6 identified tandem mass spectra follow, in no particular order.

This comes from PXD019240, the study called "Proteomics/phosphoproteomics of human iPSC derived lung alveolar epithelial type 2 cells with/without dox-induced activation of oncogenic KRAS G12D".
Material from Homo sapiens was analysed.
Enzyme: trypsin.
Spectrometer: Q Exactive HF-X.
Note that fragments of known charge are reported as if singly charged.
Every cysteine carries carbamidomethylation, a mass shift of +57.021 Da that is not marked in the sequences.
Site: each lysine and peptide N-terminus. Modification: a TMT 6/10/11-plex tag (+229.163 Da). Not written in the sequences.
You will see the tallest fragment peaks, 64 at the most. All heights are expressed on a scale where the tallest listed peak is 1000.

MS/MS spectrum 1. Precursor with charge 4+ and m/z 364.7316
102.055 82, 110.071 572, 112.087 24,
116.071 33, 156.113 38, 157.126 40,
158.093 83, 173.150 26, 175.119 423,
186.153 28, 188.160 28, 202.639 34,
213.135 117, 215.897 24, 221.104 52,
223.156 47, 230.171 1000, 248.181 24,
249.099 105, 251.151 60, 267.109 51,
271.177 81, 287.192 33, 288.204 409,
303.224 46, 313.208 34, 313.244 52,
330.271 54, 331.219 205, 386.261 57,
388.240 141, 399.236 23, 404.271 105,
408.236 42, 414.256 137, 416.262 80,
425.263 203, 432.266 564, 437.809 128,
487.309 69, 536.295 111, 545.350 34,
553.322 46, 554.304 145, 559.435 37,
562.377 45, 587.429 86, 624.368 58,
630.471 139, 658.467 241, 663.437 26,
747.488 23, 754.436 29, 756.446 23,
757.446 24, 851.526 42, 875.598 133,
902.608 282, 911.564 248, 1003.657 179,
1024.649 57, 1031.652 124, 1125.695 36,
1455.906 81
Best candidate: TTLKEHLR (almost certain)
Calculated mass: 1454.8975 Da
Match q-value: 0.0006
Order not fixed by the main ion series: none
Fragment annotation:
102.055 82 Imm-E, 110.071 572 Imm-H, 112.087 24 Imm-R-NH3,
116.071 33 unknown, 156.113 38 unknown, 157.126 40 unknown,
158.093 83 y1-NH3, 173.150 26 unknown, 175.119 423 y1,
186.153 28 unknown, 188.160 28 unknown, 202.639 34 unknown,
213.135 117 y3 2+, 215.897 24 unknown, 221.104 52 unknown,
223.156 47 internal-HL-CO, 230.171 1000 intact tag, 248.181 24 unknown,
249.099 105 internal-EH-H2O, 251.151 60 internal-HL, 267.109 51 internal-EH,
271.177 81 y2-NH3, 287.192 33 unknown, 288.204 409 y2,
303.224 46 a1, 313.208 34 unknown, 313.244 52 unknown,
330.271 54 unknown, 331.219 205 b1, 386.261 57 unknown,
388.240 141 unknown, 399.236 23 unknown, 404.271 105 a2,
408.236 42 y3-NH3, 414.256 137 b2-H2O, 416.262 80 unknown,
425.263 203 y3, 432.266 564 b2, 437.809 128 unknown,
487.309 69 internal-KE, 536.295 111 y4-H2O, 545.350 34 b3,
553.322 46 unknown, 554.304 145 y4, 559.435 37 unknown,
562.377 45 unknown, 587.429 86 unknown, 624.368 58 internal-KEH,
630.471 139 unknown, 658.467 241 unknown, 663.437 26 unknown,
747.488 23 unknown, 754.436 29 unknown, 756.446 23 unknown,
757.446 24 unknown, 851.526 42 unknown, 875.598 133 unknown,
902.608 282 b4, 911.564 248 y5, 1003.657 179 a5,
1024.649 57 y6, 1031.652 124 b5, 1125.695 36 y7,
1455.906 81 precursor

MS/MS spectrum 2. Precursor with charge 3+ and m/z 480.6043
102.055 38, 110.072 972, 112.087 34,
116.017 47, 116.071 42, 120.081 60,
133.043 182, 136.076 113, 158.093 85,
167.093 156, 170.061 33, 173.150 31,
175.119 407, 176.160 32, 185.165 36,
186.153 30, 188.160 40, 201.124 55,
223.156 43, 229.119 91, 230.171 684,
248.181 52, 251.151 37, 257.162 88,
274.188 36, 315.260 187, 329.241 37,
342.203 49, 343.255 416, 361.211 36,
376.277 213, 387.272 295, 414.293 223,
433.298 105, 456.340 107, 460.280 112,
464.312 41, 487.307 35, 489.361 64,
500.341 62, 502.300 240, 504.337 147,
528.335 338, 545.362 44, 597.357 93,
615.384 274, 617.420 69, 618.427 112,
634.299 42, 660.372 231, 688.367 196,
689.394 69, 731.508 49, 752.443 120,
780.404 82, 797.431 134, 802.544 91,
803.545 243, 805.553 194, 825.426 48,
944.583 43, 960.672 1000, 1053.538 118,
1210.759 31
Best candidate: LANCHLDLVR (almost certain)
Calculated mass: 1438.7918 Da
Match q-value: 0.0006
Order not fixed by the main ion series: none
Fragment annotation:
102.055 38 unknown, 110.072 972 Imm-H, 112.087 34 Imm-R-NH3,
116.017 47 unknown, 116.071 42 unknown, 120.081 60 unknown,
133.043 182 Imm-C(cam), 136.076 113 unknown, 158.093 85 y1-NH3,
167.093 156 unknown, 170.061 33 unknown, 173.150 31 unknown,
175.119 407 y1, 176.160 32 unknown, 185.165 36 unknown,
186.153 30 unknown, 188.160 40 unknown, 201.124 55 internal-LD-CO,
223.156 43 internal-HL-CO, 229.119 91 internal-LD, 230.171 684 intact tag,
248.181 52 unknown, 251.151 37 internal-HL, 257.162 88 y2-NH3,
274.188 36 y2, 315.260 187 a1, 329.241 37 unknown,
342.203 49 internal-LDL, 343.255 416 b1, 361.211 36 unknown,
376.277 213 unknown, 387.272 295 y3, 414.293 223 b2,
433.298 105 unknown, 456.340 107 unknown, 460.280 112 unknown,
464.312 41 unknown, 487.307 35 unknown, 489.361 64 unknown,
500.341 62 a3, 502.300 240 y4, 504.337 147 unknown,
528.335 338 b3, 545.362 44 unknown, 597.357 93 unknown,
615.384 274 y5, 617.420 69 unknown, 618.427 112 unknown,
634.299 42 unknown, 660.372 231 a4, 688.367 196 b4,
689.394 69 unknown, 731.508 49 unknown, 752.443 120 y6,
780.404 82 unknown, 797.431 134 a5, 802.544 91 unknown,
803.545 243 unknown, 805.553 194 unknown, 825.426 48 b5,
944.583 43 unknown, 960.672 1000 unknown, 1053.538 118 b7,
1210.759 31 unknown

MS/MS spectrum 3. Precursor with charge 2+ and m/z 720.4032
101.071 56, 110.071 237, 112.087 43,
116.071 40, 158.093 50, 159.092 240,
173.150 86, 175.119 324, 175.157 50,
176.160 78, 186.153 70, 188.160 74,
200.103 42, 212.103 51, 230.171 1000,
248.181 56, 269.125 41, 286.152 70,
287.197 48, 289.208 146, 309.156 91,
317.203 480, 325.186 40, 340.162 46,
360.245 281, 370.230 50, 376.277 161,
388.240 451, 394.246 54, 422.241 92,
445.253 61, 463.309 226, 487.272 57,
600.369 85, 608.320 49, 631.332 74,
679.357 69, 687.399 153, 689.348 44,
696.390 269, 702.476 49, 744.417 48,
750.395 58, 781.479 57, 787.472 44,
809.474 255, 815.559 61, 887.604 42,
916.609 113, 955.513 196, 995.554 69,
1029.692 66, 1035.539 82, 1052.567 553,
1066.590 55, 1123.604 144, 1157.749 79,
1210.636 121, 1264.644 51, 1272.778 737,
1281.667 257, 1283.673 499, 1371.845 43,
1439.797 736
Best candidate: SAPPNLWAAQR (almost certain)
Calculated mass: 1438.7884 Da
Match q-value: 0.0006
Order not fixed by the main ion series: P4-N5, A9-Q10
Fragment annotation:
101.071 56 Imm-Q, 110.071 237 unknown, 112.087 43 Imm-R-NH3,
116.071 40 unknown, 158.093 50 y1-NH3, 159.092 240 Imm-W,
173.150 86 unknown, 175.119 324 y1, 175.157 50 unknown,
176.160 78 unknown, 186.153 70 unknown, 188.160 74 unknown,
200.103 42 unknown, 212.103 51 unknown, 230.171 1000 intact tag,
248.181 56 unknown, 269.125 41 unknown, 286.152 70 y2-NH3,
287.197 48 unknown, 289.208 146 a1, 309.156 91 internal-PPN,
317.203 480 b1, 325.186 40 internal-PNL, 340.162 46 unknown,
360.245 281 a2, 370.230 50 b2-H2O, 376.277 161 unknown,
388.240 451 b2, 394.246 54 unknown, 422.241 92 internal-PPNL,
445.253 61 y4, 463.309 226 unknown, 487.272 57 unknown,
600.369 85 unknown, 608.320 49 internal-PPNLW, 631.332 74 y5,
679.357 69 b5-NH3, 687.399 153 unknown, 689.348 44 unknown,
696.390 269 b5, 702.476 49 unknown, 744.417 48 y6,
750.395 58 unknown, 781.479 57 a6, 787.472 44 unknown,
809.474 255 b6, 815.559 61 unknown, 887.604 42 unknown,
916.609 113 unknown, 955.513 196 y8, 995.554 69 b7,
1029.692 66 unknown, 1035.539 82 y9-NH3, 1052.567 553 y9,
1066.590 55 b8, 1123.604 144 y10, 1157.749 79 unknown,
1210.636 121 unknown, 1264.644 51 unknown, 1272.778 737 unknown,
1281.667 257 unknown, 1283.673 499 unknown, 1371.845 43 unknown,
1439.797 736 precursor

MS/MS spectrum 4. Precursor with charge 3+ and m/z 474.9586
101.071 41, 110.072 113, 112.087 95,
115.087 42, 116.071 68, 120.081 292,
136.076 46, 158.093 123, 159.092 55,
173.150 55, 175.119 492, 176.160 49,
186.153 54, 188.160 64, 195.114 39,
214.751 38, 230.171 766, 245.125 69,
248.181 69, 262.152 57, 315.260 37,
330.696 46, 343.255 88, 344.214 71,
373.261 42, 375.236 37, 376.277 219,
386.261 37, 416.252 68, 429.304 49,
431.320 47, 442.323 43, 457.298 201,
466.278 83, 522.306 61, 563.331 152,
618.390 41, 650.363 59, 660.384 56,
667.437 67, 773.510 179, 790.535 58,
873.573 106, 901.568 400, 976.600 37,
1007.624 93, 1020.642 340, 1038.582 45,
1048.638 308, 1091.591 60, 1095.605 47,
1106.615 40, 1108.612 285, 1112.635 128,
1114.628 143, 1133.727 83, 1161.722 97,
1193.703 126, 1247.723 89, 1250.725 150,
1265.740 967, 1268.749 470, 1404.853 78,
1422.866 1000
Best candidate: WKQFLSR (almost certain)
Calculated mass: 1421.8549 Da
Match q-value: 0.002
Order not fixed by the main ion series: none
Fragment annotation:
101.071 41 Imm-Q, 110.072 113 unknown, 112.087 95 Imm-R-NH3,
115.087 42 unknown, 116.071 68 unknown, 120.081 292 Imm-F,
136.076 46 unknown, 158.093 123 y1-NH3, 159.092 55 Imm-W,
173.150 55 unknown, 175.119 492 y1, 176.160 49 unknown,
186.153 54 unknown, 188.160 64 unknown, 195.114 39 unknown,
214.751 38 unknown, 230.171 766 intact tag, 245.125 69 y2-NH3,
248.181 69 unknown, 262.152 57 y2, 315.260 37 unknown,
330.696 46 unknown, 343.255 88 unknown, 344.214 71 unknown,
373.261 42 unknown, 375.236 37 y3, 376.277 219 unknown,
386.261 37 unknown, 416.252 68 b1, 429.304 49 unknown,
431.320 47 unknown, 442.323 43 unknown, 457.298 201 unknown,
466.278 83 unknown, 522.306 61 y4, 563.331 152 unknown,
618.390 41 unknown, 650.363 59 y5, 660.384 56 unknown,
667.437 67 unknown, 773.510 179 b2, 790.535 58 unknown,
873.573 106 a3, 901.568 400 b3, 976.600 37 unknown,
1007.624 93 y6, 1020.642 340 a4, 1038.582 45 unknown,
1048.638 308 b4, 1091.591 60 unknown, 1095.605 47 unknown,
1106.615 40 unknown, 1108.612 285 unknown, 1112.635 128 unknown,
1114.628 143 unknown, 1133.727 83 a5, 1161.722 97 b5,
1193.703 126 unknown, 1247.723 89 unknown, 1250.725 150 unknown,
1265.740 967 unknown, 1268.749 470 unknown, 1404.853 78 unknown,
1422.866 1000 precursor

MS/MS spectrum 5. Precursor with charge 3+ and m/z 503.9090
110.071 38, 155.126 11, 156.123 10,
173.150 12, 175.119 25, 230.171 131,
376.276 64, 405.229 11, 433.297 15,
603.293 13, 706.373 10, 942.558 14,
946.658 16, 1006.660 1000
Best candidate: FQSNHM[Oxidation]DMVR (highly likely)
Calculated mass: 1508.7067 Da
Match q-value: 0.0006
Order not fixed by the main ion series: F1-N4, H5-D7, M8-V9
Fragment annotation:
110.071 38 Imm-H, 155.126 11 unknown, 156.123 10 unknown,
173.150 12 unknown, 175.119 25 y1, 230.171 131 intact tag,
376.276 64 unknown, 405.229 11 y3, 433.297 15 unknown,
603.293 13 y5-CH4SO, 706.373 10 b4, 942.558 14 unknown,
946.658 16 unknown, 1006.660 1000 unknown

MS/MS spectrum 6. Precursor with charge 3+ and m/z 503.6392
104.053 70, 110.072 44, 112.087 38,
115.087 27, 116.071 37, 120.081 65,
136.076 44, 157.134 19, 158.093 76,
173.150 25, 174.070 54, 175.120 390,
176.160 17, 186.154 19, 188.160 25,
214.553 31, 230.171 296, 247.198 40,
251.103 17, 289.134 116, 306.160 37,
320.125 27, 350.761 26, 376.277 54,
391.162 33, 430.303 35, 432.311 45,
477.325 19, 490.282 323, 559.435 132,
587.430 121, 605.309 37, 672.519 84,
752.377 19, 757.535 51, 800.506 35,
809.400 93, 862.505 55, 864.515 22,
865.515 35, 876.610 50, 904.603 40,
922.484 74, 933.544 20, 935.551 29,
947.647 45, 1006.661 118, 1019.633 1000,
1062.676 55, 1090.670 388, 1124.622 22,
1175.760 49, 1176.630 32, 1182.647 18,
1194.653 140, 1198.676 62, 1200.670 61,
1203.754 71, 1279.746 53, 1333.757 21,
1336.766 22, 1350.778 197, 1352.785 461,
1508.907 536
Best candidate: KIGFDAIMR (almost certain)
Calculated mass: 1507.8951 Da
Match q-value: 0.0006
Order not fixed by the main ion series: none
Fragment annotation:
104.053 70 Imm-M, 110.072 44 unknown, 112.087 38 Imm-R-NH3,
115.087 27 unknown, 116.071 37 unknown, 120.081 65 Imm-F,
136.076 44 unknown, 157.134 19 unknown, 158.093 76 y1-NH3,
173.150 25 unknown, 174.070 54 unknown, 175.120 390 y1,
176.160 17 unknown, 186.154 19 unknown, 188.160 25 unknown,
214.553 31 unknown, 230.171 296 intact tag, 247.198 40 unknown,
251.103 17 unknown, 289.134 116 y2-NH3, 306.160 37 y2,
320.125 27 internal-GFD, 350.761 26 b2 2+, 376.277 54 unknown,
391.162 33 internal-GFDA, 430.303 35 unknown, 432.311 45 unknown,
477.325 19 unknown, 490.282 323 y4, 559.435 132 a1,
587.430 121 b1, 605.309 37 y5, 672.519 84 a2,
752.377 19 y6, 757.535 51 b3, 800.506 35 unknown,
809.400 93 y7, 862.505 55 unknown, 864.515 22 unknown,
865.515 35 unknown, 876.610 50 a4, 904.603 40 b4,
922.484 74 y8, 933.544 20 unknown, 935.551 29 unknown,
947.647 45 unknown, 1006.661 118 unknown, 1019.633 1000 b5,
1062.676 55 a6, 1090.670 388 b6, 1124.622 22 unknown,
1175.760 49 a7, 1176.630 32 unknown, 1182.647 18 unknown,
1194.653 140 unknown, 1198.676 62 unknown, 1200.670 61 unknown,
1203.754 71 b7, 1279.746 53 unknown, 1333.757 21 unknown,
1336.766 22 unknown, 1350.778 197 unknown, 1352.785 461 unknown,
1508.907 536 precursor